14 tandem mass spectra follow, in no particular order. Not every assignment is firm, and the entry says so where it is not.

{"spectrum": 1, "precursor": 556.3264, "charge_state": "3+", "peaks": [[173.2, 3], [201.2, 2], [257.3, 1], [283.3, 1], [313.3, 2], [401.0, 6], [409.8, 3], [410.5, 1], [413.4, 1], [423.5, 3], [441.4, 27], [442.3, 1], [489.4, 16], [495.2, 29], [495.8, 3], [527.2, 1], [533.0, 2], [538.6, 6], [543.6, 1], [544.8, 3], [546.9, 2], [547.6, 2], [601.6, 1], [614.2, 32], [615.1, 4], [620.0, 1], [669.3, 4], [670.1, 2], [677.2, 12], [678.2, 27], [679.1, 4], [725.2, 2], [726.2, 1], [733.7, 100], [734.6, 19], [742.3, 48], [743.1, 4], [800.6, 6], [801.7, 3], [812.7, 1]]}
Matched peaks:
  313.3 b3
  409.8 y10^3+
  423.5 b4-H2O
  441.4 b4
  442.3 b4 isotope
  489.4 y12-H2O^3+ or y12-NH3^3+
  495.2 y12^3+
  533.0 y13^3+
  538.6 b5
  614.2 y10^2+
  678.2 y11^2+
  742.3 y12^2+
Potential peptides:
* AIQQPELFVLKPQR, favoured, 75%

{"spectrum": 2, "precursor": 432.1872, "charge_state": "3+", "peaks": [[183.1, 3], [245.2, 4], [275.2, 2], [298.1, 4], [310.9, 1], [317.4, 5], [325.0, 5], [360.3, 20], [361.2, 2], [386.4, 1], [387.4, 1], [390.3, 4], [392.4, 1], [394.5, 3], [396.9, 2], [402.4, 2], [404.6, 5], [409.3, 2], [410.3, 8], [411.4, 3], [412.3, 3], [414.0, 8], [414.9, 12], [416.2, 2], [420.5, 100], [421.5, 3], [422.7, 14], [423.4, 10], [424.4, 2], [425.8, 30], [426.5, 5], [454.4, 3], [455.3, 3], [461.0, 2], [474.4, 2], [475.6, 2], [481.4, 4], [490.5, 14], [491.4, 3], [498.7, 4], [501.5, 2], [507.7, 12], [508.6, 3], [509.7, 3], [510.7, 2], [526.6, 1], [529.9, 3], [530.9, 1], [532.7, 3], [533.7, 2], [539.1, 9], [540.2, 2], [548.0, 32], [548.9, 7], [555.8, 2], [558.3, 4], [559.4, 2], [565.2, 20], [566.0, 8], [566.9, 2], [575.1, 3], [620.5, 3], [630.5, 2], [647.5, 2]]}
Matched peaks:
  298.1 b3-H2O
  360.3 y6^2+
  390.3 y3
  425.8 y7^2+
  490.5 y8^2+
  539.1 y9-H2O^2+ or y9-NH3^2+
  548.0 y9^2+
Potential peptides:
* EADEMAEEDKK, secure, 99%
Molecular formula: C51H83N13O24S | Share of listed intensity explained: 26% | Backbone bonds with an ion: 5 of 10 | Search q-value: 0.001

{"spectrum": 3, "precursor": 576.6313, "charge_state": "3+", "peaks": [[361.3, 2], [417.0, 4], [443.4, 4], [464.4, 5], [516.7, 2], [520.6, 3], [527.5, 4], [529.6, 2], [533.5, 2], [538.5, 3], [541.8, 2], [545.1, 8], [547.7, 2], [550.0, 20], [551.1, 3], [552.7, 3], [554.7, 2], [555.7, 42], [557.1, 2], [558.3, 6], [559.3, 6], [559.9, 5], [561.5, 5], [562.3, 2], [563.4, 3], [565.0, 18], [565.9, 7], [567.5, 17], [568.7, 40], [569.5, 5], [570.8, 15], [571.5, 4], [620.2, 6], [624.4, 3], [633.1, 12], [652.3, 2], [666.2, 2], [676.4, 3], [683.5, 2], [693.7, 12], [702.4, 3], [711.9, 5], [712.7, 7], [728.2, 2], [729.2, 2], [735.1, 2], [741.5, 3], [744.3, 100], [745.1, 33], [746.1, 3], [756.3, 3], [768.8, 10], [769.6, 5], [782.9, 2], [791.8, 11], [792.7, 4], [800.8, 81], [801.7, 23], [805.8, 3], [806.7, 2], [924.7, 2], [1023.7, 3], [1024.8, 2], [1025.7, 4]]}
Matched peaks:
  464.4 y4
  570.8 p-H2O^3+
  633.1 b10^2+
  676.4 y6
  693.7 y11^2+
  744.3 y12^2+
  791.8 b13^2+ or y13-H2O^2+
  800.8 y13^2+
Potential peptides:
* KITFYQDRPDVM[Oxidation]AK, secure, 99%
Molecular formula: C77H122N20O23S | Share of listed intensity explained: 40% | Backbone bonds with an ion: 5 of 13 | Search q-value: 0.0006

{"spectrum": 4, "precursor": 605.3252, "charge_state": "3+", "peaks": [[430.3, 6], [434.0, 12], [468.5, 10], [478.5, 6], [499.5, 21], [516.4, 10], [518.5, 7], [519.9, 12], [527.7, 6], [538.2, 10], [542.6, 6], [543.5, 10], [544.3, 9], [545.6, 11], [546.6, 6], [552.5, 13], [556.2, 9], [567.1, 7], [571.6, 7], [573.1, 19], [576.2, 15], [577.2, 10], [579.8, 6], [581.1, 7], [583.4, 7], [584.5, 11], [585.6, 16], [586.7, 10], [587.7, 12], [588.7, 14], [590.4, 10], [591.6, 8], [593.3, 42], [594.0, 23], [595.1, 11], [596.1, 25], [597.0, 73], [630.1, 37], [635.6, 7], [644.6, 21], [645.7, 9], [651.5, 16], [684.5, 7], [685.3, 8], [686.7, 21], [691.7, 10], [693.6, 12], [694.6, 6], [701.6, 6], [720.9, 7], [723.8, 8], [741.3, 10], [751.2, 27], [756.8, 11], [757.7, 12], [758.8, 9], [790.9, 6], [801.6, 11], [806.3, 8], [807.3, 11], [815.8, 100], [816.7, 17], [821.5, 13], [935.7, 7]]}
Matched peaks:
  434.0 y8^2+
  499.5 y9^2+ or y4
  556.2 b5 or y5
  573.1 y10^2+ or b10^2+
  630.1 y11^2+ or b11^2+
  686.7 y12^2+
  751.2 y13^2+
  815.8 y14^2+
Potential peptides:
* AIEELNFMPVNGKPVR, probable, 90%
Molecular formula: C81H132N22O23S | Share of listed intensity explained: 27% | Backbone bonds with an ion: 4 of 15 | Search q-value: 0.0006

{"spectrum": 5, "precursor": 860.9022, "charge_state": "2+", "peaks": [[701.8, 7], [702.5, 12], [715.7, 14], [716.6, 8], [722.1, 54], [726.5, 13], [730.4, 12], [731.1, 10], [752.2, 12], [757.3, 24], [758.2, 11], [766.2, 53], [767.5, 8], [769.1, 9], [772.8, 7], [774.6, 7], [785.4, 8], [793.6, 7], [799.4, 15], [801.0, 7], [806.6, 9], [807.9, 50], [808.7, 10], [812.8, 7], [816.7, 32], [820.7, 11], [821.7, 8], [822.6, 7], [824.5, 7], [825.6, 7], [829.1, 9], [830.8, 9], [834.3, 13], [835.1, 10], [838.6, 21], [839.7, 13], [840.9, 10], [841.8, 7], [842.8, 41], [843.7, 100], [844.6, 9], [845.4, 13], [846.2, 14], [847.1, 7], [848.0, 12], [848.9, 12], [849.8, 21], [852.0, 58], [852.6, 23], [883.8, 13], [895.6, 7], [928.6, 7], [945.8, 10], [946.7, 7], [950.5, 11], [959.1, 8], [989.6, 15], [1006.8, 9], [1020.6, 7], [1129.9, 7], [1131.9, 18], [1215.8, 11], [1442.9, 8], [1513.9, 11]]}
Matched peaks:
  715.7 y7
  716.6 y7 isotope
  766.2 b13^2+
  816.7 b14^2+
  838.6 b6
  839.7 b6 isotope
  852.0 p-H2O^2+
  883.8 y9
  989.6 b8-NH3
  1006.8 b8
  1020.6 y10
  1215.8 b10-NH3
  1442.9 b12-NH3
  1513.9 b13-NH3
Potential peptides:
* QWEEQHPAPENLATA, probable, 90%
Molecular formula: C75H109N21O26 | Share of listed intensity explained: 27% | Backbone bonds with an ion: 5 of 14 | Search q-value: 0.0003

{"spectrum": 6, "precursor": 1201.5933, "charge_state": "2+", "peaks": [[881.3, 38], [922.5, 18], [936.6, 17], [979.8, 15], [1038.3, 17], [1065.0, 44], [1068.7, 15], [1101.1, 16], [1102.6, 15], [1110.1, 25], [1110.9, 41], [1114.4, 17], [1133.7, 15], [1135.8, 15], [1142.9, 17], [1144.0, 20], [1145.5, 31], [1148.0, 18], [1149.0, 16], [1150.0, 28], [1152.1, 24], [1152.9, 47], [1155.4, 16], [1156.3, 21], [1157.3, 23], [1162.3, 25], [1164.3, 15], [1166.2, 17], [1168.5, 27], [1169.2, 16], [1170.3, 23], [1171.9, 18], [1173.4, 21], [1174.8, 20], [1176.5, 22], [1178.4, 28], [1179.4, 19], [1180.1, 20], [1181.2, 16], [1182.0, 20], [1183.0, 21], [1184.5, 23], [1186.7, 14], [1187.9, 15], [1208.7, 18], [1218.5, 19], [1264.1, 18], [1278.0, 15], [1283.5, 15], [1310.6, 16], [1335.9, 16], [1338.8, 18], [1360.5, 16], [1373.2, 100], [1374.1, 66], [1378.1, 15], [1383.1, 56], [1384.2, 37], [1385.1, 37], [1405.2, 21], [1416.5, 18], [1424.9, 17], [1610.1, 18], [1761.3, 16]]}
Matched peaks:
  936.6 y10
  1145.5 y22^2+
  1310.6 y13
Potential peptides:
* IPVQAHFGELDQMAGFSDVAAAK, probable, 90%
Molecular formula: C107H164N28O33S | Share of listed intensity explained: 4% | Backbone bonds with an ion: 3 of 22 | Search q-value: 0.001

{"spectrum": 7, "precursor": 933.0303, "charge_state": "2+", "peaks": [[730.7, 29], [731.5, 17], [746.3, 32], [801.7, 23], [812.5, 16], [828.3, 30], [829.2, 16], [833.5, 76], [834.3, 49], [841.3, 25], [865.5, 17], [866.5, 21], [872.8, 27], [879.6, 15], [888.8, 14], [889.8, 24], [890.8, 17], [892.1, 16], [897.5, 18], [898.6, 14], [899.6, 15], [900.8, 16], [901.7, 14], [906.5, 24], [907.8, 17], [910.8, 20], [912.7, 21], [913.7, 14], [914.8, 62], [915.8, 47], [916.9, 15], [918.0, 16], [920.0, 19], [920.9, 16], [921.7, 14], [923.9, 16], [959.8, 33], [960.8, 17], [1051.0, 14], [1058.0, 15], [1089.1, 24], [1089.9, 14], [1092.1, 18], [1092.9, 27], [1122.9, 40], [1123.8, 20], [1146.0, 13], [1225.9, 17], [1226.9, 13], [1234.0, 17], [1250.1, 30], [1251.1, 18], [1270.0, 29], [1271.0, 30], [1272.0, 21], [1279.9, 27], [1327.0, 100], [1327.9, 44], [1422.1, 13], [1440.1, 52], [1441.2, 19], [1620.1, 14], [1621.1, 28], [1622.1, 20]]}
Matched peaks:
  801.7 y7
  841.3 y16^2+
  872.8 y8
  888.8 b9-H2O
  959.8 y9
  960.8 y9 isotope
  1122.9 y10
  1123.8 y10 isotope
  1270.0 y11
  1327.0 y12
  1327.9 y12 isotope
  1440.1 y13
  1441.2 y13 isotope
Potential peptides:
* IAAAVLGFYSAGIENLKK, probable, 90%
Molecular formula: C87H141N21O24 | Share of listed intensity explained: 28% | Backbone bonds with an ion: 8 of 17 | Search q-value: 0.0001

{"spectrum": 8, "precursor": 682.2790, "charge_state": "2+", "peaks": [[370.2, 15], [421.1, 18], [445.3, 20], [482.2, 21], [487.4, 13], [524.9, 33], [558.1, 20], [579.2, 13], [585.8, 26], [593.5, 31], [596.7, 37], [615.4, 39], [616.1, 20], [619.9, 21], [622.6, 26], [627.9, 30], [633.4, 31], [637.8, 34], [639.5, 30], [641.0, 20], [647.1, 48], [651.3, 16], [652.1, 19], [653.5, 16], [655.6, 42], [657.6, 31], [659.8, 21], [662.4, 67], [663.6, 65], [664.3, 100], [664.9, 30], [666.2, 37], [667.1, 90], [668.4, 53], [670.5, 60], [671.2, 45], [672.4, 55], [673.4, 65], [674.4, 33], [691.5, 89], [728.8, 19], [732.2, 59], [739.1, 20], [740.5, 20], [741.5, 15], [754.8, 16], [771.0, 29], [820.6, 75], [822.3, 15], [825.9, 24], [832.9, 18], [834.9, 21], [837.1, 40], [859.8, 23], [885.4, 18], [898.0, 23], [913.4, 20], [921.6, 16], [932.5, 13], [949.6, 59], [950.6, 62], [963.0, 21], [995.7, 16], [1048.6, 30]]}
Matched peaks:
  487.4 y4-H2O
  524.9 y9^2+
  691.5 y6
  820.6 y7
  932.5 y8-NH3
  949.6 y8
  1048.6 y9
Potential peptides:
* EGEVEEGEEDNK, probable, 90%
Molecular formula: C53H82N14O28 | Share of listed intensity explained: 15% | Backbone bonds with an ion: 4 of 11 | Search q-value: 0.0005

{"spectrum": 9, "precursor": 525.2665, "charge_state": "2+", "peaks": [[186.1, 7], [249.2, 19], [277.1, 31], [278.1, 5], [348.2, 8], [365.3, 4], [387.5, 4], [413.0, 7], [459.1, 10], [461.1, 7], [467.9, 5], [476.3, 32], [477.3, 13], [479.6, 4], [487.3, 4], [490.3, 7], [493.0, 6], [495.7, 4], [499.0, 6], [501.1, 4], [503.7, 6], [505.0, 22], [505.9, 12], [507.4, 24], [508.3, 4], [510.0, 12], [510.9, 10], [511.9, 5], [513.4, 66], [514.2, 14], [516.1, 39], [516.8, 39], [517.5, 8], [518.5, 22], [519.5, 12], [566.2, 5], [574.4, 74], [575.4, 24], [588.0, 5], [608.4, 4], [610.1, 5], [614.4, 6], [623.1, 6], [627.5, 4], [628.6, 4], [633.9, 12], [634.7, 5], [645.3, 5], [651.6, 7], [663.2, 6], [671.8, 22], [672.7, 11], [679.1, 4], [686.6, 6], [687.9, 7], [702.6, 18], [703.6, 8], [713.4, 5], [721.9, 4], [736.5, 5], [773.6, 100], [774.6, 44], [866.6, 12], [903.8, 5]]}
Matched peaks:
  249.2 a2
  277.1 b2
  348.2 b3
  476.3 b4
  516.1 p-H2O^2+
  574.4 y6
  575.4 y6 isotope
  627.5 b6-NH3
  702.6 y7
  703.6 y7 isotope
  773.6 y8
  774.6 y8 isotope
Potential peptides:
* FEAQPATGTK, secure, 99%
Molecular formula: C46H72N12O16 | Share of listed intensity explained: 44% | Backbone bonds with an ion: 3 of 9 | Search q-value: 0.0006

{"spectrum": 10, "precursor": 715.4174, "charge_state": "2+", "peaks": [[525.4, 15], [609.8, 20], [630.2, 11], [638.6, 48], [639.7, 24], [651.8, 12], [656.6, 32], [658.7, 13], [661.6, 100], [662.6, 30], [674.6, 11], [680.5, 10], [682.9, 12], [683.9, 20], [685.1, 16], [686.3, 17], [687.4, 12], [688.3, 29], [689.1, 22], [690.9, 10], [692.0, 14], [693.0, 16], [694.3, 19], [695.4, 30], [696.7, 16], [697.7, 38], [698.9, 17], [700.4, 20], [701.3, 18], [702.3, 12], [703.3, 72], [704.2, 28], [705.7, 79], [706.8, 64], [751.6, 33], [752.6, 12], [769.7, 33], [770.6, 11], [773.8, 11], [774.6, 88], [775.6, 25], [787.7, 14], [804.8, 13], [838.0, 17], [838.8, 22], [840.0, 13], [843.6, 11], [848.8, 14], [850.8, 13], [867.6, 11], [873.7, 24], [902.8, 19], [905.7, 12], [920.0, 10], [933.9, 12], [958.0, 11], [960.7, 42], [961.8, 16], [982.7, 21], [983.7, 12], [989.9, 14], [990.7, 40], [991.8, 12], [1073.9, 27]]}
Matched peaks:
  638.6 b7-H2O
  639.7 b7-H2O isotope
  656.6 b7
  661.6 y7
  662.6 y7 isotope
  769.7 b8
  770.6 b8 isotope
  774.6 y8
  775.6 y8 isotope
  873.7 y9
  960.7 y10
  961.8 y10 isotope
  1073.9 y11
Potential peptides:
* GSLVLSVLPSSTAAK, probable, 90%
Molecular formula: C63H112N16O21 | Share of listed intensity explained: 33% | Backbone bonds with an ion: 5 of 14 | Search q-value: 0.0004

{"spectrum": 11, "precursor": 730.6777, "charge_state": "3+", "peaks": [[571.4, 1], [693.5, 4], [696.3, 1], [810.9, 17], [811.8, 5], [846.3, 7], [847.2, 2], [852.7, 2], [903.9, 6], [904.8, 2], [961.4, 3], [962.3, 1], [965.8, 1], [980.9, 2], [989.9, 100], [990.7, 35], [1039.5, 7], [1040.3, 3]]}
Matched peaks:
  810.9 y14^2+
  903.9 y16^2+
  1039.5 y19^2+
Potential peptides:
* IVGDDAPGETWHMVFTTEGK, uncertain, 60%

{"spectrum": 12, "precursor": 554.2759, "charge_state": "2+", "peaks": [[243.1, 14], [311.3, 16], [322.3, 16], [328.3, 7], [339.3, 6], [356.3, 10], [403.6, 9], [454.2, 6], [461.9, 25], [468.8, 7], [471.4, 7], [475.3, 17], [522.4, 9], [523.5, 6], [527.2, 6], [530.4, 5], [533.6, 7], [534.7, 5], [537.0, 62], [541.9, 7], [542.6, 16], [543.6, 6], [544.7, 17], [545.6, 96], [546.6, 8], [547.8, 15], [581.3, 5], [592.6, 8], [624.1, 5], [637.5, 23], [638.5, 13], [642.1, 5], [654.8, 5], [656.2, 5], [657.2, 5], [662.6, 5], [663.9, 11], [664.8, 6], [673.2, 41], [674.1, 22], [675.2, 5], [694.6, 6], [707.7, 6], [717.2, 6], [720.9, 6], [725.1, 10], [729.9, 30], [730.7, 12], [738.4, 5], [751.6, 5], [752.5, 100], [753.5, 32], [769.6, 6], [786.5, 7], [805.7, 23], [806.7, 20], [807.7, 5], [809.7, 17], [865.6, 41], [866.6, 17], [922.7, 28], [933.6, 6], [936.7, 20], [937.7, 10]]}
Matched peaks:
  243.1 b3
  322.3 y2
  328.3 a4
  339.3 b4-NH3
  356.3 b4
  471.4 b5
  522.4 y4
  545.6 p-H2O^2+
  637.5 y5
  638.5 y5 isotope
  752.5 y6
  753.5 y6 isotope
  786.5 b8
  865.6 y7
  866.6 y7 isotope
  933.6 b9
  936.7 y8
  937.7 y8 isotope
Potential peptides:
* GNALDDSLFR, secure, 99%
Molecular formula: C47H74N14O17 | Share of listed intensity explained: 44% | Backbone bonds with an ion: 7 of 9 | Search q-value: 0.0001

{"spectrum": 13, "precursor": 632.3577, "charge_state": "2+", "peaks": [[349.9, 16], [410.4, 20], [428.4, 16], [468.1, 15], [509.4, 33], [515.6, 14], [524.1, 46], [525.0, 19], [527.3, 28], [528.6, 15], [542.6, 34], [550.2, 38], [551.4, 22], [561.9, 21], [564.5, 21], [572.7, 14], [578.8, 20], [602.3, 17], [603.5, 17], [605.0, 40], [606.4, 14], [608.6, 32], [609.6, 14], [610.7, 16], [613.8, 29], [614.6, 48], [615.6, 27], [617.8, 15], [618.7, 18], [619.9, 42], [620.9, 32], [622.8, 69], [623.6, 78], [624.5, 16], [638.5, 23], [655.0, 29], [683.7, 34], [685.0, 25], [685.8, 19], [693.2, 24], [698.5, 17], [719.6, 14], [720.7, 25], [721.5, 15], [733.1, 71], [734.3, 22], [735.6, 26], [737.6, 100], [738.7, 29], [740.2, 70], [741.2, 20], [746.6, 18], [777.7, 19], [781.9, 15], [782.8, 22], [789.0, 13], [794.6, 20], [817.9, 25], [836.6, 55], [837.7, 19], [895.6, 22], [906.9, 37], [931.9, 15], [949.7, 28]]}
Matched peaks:
  410.4 b5-H2O
  428.4 b5
  509.4 b6-H2O
  527.3 b6
  623.6 p-H2O^2+
  638.5 y5
  737.6 y6
  738.7 y6 isotope
  794.6 b9-H2O
  836.6 y7
  837.7 y7 isotope
  949.7 y8
Potential peptides:
* SVGALVVSVNYR, probable, 90%
Molecular formula: C56H94N16O17 | Share of listed intensity explained: 25% | Backbone bonds with an ion: 4 of 11 | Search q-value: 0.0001

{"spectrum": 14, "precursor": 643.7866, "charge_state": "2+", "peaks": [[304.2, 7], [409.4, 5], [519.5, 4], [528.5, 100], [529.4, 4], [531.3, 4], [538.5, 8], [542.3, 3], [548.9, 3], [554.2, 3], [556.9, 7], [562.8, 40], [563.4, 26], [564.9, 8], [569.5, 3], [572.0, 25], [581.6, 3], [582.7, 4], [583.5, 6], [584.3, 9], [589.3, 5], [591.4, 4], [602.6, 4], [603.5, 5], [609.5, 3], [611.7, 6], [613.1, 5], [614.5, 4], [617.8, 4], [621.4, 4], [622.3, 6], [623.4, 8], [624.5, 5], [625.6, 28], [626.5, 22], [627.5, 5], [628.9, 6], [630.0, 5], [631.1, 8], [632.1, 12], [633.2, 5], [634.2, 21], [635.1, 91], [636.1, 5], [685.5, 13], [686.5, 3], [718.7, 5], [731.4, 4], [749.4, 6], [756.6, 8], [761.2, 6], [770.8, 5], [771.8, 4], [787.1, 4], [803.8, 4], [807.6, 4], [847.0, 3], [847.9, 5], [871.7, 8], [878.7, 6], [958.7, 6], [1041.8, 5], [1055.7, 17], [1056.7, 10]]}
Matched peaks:
  409.4 y3
  528.5 y9^2+
  531.3 b6
  538.5 y4
  572.0 y10^2+
  584.3 b7-H2O
  602.6 b7
  635.1 p-H2O^2+
  685.5 y5
  686.5 y5 isotope
  749.4 b8
  756.6 y6
  871.7 y7
  878.7 b9
  958.7 y8
  1055.7 y9
  1056.7 y9 isotope
Potential peptides:
* SGSPSDAFEYAR, secure, 99%
Molecular formula: C55H79N15O21 | Share of listed intensity explained: 48% | Backbone bonds with an ion: 8 of 11 | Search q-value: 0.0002

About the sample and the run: Material from Selaginella moellendorffii was analysed. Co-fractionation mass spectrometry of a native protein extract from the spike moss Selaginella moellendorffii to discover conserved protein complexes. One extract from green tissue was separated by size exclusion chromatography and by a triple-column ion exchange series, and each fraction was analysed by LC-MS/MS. enzyme=trypsin. Instrument | Orbitrap Fusion Lumos. Expect fragment mass errors of up to 0.5 m/z.